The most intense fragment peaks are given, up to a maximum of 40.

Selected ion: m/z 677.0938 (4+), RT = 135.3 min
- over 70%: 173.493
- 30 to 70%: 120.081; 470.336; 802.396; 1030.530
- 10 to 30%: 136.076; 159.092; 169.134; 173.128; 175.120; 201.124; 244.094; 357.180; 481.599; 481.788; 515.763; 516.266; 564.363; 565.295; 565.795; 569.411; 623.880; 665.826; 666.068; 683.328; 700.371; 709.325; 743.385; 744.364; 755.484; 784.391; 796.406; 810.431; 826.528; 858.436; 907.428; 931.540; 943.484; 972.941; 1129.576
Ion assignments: {"175.120": "y1", "683.328": "y5", "796.406": "y6", "943.484": "y7", "1030.530": "y8", "515.763": "y8^2+", "1129.576": "y9", "565.295": "y9^2+", "743.385": "y12^2+", "744.364": "b7", "907.428": "b8", "784.391": "y13-NH3^2+", "357.180": "int. DQL", "120.081": "imm F", "136.076": "imm Y", "565.795": "y9^2+ 13C"}
Putative IDs:
  INGDKTDYLTVDQLVSFLNEHQR | probable
Elemental formula: C118H185N33O40 | Calculated mass: 2704.3457 Da | Mass error: +0.2 ppm | Explained intensity: 42% | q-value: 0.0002 | Protein match: 1-phosphatidylinositol 4,5-bisphosphate phosphodiesterase beta-4 (PLCB4, Q15147) | Species: Homo sapiens | Stretches of unproven order: I1-D7, L9-V11, D12-L14, N19-Q22

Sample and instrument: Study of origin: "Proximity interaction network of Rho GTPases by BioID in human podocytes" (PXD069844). The sample was sourced from Homo sapiens. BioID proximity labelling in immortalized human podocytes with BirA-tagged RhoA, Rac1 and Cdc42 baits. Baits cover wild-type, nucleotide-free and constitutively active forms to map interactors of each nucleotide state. Sample details: material: immortalized podocytes, streptavidin pulldown; treatment: BioID bait Rac1; genotype: wild type. The protease used was trypsin. Acquisition was done on Orbitrap Fusion.